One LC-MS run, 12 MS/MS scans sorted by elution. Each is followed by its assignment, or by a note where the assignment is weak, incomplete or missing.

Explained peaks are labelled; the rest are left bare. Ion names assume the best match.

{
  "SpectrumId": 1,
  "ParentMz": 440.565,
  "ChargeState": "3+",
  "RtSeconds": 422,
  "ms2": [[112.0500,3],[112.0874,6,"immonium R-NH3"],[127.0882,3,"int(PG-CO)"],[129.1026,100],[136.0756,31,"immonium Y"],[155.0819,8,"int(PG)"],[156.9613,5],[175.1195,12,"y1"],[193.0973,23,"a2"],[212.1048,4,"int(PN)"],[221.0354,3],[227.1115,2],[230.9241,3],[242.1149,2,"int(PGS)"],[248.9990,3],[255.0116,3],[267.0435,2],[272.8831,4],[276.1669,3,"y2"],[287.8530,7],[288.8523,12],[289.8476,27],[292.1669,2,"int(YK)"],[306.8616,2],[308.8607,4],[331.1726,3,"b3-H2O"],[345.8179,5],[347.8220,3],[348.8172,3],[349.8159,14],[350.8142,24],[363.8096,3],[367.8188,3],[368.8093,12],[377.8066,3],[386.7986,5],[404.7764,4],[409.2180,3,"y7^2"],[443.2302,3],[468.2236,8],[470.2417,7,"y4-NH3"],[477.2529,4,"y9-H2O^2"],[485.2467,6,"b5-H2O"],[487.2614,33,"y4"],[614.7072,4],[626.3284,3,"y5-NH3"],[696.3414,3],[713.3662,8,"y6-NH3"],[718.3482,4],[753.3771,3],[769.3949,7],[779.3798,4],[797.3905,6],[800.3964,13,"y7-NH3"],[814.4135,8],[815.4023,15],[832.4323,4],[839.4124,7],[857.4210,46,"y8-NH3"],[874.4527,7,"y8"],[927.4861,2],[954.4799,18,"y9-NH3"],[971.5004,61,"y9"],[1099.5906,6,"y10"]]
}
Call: GYKPGSSRPNTR
How sure: 99%
Other candidates: none found
Elemental formula: C55H90N20O18
Bond coverage: 7 of 11
Source protein: Pseudouridine synthase (cgR_1487, A0AB72VBA4)

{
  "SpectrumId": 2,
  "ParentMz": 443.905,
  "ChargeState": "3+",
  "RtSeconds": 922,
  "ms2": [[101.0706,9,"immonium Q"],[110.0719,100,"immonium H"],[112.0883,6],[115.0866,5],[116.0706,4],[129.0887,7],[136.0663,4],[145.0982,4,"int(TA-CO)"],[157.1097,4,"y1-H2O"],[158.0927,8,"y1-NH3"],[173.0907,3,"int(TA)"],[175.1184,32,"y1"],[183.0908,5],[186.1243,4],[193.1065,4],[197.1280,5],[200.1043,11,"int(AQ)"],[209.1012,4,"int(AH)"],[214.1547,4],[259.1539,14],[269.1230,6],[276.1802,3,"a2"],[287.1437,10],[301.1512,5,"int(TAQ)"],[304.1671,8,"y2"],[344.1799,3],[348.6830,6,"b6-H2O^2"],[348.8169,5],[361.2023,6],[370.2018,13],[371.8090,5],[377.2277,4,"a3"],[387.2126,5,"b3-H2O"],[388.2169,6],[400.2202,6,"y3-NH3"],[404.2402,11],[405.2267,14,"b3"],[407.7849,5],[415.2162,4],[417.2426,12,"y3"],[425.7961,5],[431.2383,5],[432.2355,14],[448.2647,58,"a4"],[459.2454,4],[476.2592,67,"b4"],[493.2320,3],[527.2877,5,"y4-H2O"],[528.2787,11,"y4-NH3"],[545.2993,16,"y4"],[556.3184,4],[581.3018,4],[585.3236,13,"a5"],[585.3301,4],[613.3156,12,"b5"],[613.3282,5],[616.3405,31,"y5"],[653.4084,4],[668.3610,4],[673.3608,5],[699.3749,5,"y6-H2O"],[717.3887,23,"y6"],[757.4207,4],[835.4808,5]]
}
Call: RFTAHTAQIER
How sure: 99%
Other candidates: none found
Elemental formula: C57H92N20O17
Bond coverage: 8 of 10
Source protein: Small ribosomal subunit protein bS1 (Cgl1359, Q8NQR5)

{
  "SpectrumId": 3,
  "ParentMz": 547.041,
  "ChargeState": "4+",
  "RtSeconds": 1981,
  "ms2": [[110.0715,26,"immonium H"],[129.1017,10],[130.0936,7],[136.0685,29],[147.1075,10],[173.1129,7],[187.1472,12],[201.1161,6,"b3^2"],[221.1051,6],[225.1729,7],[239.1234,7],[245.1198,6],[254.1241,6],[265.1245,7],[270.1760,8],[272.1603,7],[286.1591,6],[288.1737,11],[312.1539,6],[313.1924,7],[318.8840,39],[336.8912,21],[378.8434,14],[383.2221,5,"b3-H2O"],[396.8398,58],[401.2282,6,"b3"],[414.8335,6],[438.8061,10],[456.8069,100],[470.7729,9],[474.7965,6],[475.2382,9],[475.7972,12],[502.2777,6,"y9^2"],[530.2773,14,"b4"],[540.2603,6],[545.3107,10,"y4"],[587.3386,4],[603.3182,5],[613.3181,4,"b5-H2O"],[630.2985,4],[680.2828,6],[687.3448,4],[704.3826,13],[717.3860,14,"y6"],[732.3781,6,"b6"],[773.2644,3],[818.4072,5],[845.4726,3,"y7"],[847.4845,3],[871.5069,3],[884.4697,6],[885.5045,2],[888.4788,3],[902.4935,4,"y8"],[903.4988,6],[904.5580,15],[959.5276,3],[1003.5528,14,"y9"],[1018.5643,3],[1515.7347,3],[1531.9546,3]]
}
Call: RLMETTLAEHTGKTAEQIR
How sure: 90%
Other candidates: none found
Elemental formula: C91H157N29O31S
Bond coverage: 8 of 18
Source protein: ATP-dependent Clp protease proteolytic subunit 1 (clpP1, Q8NN02)

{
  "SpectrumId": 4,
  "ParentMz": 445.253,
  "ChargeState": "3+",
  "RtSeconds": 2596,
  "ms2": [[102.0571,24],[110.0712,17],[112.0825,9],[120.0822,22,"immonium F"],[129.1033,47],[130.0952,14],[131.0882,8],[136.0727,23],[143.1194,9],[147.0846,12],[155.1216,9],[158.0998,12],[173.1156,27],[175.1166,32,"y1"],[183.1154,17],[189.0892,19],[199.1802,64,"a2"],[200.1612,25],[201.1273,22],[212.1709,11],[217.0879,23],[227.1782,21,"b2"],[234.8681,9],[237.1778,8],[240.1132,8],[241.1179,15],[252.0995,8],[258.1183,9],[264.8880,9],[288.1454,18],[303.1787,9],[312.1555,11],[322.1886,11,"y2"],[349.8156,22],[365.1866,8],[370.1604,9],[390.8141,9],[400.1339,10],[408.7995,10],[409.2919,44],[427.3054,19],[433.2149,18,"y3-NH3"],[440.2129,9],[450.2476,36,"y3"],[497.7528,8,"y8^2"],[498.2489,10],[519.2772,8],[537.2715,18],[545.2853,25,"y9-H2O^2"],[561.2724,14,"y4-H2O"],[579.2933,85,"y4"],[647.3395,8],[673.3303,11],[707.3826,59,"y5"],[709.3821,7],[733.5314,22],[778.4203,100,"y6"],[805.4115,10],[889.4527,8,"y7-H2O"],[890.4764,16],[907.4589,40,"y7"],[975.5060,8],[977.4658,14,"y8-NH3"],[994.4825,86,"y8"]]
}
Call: ILLSEAKEQFR
How sure: 99%
Other candidates: none found
Elemental formula: C60H100N16O18
Bond coverage: 9 of 10
Source protein: Aconitate hydratase A (acn, Q8NQ98)

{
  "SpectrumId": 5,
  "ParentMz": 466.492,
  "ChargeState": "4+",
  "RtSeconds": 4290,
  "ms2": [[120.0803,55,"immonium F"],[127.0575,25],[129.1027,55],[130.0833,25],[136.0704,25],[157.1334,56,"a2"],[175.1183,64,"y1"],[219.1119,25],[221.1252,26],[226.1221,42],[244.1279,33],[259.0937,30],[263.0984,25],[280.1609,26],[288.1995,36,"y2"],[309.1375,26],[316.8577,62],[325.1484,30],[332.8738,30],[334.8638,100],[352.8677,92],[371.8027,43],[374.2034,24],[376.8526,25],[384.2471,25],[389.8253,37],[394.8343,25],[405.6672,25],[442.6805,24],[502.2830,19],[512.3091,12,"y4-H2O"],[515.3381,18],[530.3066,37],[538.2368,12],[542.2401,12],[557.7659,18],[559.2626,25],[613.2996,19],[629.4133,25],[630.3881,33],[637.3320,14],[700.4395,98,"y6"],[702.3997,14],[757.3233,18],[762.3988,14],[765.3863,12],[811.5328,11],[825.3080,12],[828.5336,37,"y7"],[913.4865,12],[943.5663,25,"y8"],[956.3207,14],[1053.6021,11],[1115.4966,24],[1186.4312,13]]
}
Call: ALEESAGDFDKAVEILR
How sure: 90%
Other candidates: none found
Elemental formula: C81H131N21O29
Bond coverage: 5 of 16
Source protein: Elongation factor Ts (tsf, Q8NP02)

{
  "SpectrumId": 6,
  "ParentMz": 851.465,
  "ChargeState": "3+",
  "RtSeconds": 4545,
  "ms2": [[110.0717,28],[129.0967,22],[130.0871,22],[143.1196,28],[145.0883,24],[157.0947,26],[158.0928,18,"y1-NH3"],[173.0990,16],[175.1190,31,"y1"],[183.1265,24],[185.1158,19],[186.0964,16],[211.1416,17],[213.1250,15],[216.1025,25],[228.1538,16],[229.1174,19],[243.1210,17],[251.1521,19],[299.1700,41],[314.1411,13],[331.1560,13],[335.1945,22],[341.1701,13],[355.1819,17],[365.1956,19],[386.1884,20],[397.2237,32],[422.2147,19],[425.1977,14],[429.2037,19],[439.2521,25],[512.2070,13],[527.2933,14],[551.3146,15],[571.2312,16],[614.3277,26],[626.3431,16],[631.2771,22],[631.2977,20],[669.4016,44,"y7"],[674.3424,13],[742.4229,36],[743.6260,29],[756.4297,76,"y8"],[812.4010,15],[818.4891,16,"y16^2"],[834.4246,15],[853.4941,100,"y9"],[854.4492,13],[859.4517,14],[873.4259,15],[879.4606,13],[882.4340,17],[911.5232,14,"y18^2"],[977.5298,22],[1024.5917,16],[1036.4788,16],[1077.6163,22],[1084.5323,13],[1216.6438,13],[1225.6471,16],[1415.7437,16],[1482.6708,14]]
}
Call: TALDSKDADRVMLLGIPSGGVPLAR
How sure: 90%
Other candidates: none found
Elemental formula: C110H190N32O35S
Bond coverage: 6 of 24
Source protein: Bifunctional protein PyrR (pyrR, P59011)

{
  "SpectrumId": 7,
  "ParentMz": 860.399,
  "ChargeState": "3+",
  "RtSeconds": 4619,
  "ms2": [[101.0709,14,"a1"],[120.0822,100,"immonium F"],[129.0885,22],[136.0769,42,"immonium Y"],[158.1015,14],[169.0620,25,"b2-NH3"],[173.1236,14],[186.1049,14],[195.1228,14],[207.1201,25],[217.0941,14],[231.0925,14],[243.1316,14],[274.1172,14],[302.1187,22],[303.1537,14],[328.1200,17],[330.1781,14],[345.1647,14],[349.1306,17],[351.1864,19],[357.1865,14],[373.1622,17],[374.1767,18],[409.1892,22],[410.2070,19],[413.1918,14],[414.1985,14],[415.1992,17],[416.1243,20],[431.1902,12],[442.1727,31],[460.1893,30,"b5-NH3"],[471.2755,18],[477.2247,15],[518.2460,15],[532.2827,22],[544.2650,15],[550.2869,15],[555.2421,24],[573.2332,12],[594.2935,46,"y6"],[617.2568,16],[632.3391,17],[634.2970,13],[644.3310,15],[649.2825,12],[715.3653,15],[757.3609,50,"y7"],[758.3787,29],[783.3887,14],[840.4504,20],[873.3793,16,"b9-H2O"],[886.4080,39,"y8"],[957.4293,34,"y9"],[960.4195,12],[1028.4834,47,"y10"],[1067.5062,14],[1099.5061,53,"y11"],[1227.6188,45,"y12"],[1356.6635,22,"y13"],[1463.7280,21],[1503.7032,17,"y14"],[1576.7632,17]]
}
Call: QGGFSLADDANFEKAAAEYGFASGR
How sure: 90%
Other candidates: none found
Elemental formula: C113H163N31O39
Bond coverage: 9 of 24
Source protein: Threonine synthase (thrC, P23669)

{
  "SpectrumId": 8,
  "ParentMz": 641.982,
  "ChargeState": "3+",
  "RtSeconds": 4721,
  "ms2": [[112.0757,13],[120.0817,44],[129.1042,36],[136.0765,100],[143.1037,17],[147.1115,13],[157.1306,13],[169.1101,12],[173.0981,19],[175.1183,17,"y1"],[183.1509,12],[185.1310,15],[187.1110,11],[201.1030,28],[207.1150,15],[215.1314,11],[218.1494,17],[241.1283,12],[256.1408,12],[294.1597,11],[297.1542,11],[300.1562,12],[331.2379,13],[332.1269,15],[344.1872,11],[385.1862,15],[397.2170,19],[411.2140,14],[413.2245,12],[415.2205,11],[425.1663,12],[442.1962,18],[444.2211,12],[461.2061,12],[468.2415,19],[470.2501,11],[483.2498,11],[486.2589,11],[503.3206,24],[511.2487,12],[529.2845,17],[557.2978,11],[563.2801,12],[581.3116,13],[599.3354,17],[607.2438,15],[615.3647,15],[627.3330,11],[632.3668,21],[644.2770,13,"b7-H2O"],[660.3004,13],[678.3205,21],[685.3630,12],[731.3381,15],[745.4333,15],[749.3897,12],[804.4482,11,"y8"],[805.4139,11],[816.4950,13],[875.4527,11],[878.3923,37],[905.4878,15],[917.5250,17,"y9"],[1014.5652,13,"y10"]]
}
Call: AVDTSMGM(ox)TPLAGLVMGTR
How sure: 35%
Other candidates: AVDTSM(ox)GMTPLAGLVMGTR (25%)
Too few site-determining ions to place the modification firmly.

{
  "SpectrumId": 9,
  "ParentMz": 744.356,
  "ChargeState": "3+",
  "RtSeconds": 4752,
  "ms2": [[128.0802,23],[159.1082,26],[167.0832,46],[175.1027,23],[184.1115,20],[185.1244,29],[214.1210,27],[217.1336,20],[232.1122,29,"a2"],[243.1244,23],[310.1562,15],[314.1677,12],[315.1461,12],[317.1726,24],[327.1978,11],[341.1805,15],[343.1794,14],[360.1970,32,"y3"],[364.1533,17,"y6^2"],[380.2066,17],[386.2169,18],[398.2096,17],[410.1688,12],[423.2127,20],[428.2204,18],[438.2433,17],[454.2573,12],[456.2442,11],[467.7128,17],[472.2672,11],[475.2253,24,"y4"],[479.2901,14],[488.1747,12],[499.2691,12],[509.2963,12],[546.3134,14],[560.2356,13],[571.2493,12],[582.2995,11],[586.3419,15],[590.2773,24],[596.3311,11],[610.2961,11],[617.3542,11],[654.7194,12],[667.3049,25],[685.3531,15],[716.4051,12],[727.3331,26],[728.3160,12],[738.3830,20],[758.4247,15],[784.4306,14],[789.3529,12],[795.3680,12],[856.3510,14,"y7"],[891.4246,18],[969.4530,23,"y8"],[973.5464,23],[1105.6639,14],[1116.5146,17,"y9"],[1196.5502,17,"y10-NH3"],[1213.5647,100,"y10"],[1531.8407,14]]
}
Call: QMVSVGTAMIPFLEHDDANR
How sure: 90%
Other candidates: none found
Elemental formula: C95H151N27O31S2
Bond coverage: 7 of 19
Source protein: DNA-directed RNA polymerase subunit beta (rpoB, Q8NT26)

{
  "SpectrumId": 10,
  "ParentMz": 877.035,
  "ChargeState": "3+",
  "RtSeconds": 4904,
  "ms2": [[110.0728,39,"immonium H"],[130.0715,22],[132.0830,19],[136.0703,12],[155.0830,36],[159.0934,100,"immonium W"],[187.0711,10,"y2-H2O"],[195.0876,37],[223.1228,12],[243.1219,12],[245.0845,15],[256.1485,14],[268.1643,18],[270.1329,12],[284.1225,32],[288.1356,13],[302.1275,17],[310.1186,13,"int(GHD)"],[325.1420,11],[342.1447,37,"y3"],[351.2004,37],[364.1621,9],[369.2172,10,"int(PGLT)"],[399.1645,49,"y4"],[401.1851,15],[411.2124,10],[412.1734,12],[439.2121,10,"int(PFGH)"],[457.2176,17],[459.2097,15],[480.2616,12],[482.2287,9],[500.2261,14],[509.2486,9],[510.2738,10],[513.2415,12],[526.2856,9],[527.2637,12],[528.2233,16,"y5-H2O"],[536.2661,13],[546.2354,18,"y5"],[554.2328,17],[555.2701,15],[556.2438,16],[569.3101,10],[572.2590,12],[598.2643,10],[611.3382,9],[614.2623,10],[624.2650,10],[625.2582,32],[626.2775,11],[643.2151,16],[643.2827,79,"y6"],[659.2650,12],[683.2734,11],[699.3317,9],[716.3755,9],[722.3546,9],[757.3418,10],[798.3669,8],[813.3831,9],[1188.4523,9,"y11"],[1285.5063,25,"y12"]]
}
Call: ANGWTEPGLTWMPGEDEDPFGHDA
How sure: 90%
Other candidates: none found
Elemental formula: C116H157N29O40S
Bond coverage: 6 of 23
Source protein: Peptide deformylase 2 (def2, Q8NM41)

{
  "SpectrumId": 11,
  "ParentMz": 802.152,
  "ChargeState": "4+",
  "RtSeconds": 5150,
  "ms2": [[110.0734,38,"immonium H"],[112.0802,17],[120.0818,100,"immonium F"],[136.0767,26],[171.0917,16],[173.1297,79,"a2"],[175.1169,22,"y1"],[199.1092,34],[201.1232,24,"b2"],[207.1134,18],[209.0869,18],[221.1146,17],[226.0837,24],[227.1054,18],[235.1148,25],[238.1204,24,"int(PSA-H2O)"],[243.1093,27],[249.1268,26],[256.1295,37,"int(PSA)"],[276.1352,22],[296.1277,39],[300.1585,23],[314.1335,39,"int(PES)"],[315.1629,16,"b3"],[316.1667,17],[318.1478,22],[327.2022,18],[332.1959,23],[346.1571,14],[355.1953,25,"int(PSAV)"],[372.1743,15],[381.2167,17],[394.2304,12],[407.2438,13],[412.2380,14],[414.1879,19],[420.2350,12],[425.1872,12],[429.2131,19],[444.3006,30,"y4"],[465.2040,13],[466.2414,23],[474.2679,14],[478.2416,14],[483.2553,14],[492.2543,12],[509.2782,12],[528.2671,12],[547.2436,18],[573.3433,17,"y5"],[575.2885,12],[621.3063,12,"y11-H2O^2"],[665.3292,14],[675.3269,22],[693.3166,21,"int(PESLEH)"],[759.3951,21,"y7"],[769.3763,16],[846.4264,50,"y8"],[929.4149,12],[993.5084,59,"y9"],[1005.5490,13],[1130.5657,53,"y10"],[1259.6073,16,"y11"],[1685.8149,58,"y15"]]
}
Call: SINQPSAVFQSFTIPESLEHFSGEEGVLR
How sure: 90%
Other candidates: none found
Elemental formula: C143H217N37O47
Bond coverage: 11 of 28
Source protein: ABC-type transporter, periplasmic component (Cgl1990, Q8NP35)

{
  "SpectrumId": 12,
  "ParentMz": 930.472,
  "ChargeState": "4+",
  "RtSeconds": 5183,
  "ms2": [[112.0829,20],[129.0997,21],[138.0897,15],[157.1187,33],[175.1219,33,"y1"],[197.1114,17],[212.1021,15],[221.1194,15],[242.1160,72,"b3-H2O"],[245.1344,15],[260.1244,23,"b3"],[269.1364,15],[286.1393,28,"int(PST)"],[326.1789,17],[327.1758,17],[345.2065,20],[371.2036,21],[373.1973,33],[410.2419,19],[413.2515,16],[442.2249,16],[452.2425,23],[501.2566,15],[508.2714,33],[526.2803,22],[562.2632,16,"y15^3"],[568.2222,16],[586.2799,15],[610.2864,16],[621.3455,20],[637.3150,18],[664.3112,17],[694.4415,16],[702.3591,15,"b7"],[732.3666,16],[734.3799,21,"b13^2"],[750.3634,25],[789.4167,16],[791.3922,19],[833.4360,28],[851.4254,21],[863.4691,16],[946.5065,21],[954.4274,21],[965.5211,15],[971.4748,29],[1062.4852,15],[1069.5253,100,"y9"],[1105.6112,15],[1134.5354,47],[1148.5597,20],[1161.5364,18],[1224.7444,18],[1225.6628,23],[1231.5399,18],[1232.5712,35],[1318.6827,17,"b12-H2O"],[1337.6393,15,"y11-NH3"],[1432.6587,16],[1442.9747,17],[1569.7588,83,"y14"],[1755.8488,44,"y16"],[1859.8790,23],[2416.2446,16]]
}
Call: STALLTDKYELTMLQAALADGSAERPSTFEVFSR
How sure: 60%
Other candidates: none found

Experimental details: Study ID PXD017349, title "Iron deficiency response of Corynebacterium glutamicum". Source organism: Corynebacterium glutamicum ATCC 13032. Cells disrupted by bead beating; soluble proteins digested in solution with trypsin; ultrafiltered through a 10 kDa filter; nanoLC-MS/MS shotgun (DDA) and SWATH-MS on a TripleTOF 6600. Experimental condition: strain: ATCC 13032; genotype: wild type; material: cells; medium: glucose minimal medium; time: late exponential phase; treatment: regular iron; dose: 36 µM iron. The digesting enzyme was trypsin. Data were collected on TripleTOF 6600.